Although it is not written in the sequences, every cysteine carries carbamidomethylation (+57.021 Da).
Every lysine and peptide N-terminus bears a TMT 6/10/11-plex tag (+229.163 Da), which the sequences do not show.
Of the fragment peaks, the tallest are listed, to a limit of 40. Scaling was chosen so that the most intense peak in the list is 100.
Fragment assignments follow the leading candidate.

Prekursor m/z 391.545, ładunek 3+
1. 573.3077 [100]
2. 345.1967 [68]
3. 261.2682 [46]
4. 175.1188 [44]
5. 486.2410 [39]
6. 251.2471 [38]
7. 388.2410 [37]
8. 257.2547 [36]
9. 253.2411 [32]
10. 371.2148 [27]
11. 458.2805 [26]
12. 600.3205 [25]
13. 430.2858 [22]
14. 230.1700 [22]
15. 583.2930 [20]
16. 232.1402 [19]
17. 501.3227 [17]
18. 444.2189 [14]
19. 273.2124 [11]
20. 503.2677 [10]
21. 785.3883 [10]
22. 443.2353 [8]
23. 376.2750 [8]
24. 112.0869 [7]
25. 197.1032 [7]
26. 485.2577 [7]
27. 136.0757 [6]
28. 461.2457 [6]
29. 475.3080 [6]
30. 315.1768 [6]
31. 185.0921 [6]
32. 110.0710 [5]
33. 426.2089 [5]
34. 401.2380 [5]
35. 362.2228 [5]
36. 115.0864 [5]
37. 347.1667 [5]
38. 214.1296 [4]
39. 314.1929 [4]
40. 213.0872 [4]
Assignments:
112.0869	Imm-R-NH3
175.1188	y1
185.0921	int DP-CO
213.0872	int DP
214.1296	int GR
230.1700	intact tag
314.1929	y2-NH3
345.1967	b1
371.2148	y3-NH3
388.2410	y3
426.2089	int PDGR
430.2858	a2
458.2805	b2
485.2577	y4-H2O
486.2410	y4-NH3
503.2677	y4
573.3077	b3
583.2930	y5-NH3
600.3205	y5
785.3883	b5
Leading candidate: DIDPDGRR - 0.99
Mods: only the fixed ones
Matched intensity: 63%
Bonds covered: 6 of 7
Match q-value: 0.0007
Measured neutral mass: 1171.613 Da
Residues the ladder does not order: G6-R7

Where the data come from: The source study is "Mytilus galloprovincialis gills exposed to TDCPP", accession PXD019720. Sample: Mytilus galloprovincialis. The sample: run type: fraction series; material: gills; mixed conditions: control, solvent control (acetone) and TDCPP 10 µg/L at 7 and 28 days; extract: high pH reversed-phase peptide fraction; fraction: fraction 1. Peptides were produced with trypsin as the protease. Data acquired on LTQ Orbitrap Elite.